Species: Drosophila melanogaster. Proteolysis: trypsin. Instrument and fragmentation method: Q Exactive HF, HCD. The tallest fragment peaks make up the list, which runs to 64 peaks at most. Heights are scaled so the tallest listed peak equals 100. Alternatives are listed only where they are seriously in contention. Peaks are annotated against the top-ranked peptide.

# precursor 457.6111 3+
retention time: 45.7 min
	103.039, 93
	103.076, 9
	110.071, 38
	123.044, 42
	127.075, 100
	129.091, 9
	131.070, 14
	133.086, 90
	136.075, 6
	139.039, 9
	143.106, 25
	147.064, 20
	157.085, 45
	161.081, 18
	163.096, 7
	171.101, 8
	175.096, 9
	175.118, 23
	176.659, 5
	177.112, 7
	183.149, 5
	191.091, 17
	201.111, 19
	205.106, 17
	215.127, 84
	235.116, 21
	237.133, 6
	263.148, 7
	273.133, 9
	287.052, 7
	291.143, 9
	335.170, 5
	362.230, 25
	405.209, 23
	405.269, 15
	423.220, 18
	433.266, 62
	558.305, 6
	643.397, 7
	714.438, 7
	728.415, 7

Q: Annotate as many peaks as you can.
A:
immonium H 110.071
y1 175.118
b1 362.230
a2 405.269
b2 433.266
y4 558.305
b4 643.397
b5 714.438
y6 728.415

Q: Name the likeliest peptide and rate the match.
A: (itraq8)-GAPLAVVHFR
Match confidence: 0.99
Next best: none

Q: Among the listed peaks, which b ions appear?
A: b1, b2, b4 and b5.

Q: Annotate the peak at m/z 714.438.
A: m/z 714.438 corresponds to b5, i.e. the first 5 residues (GAPLA), charge 1+.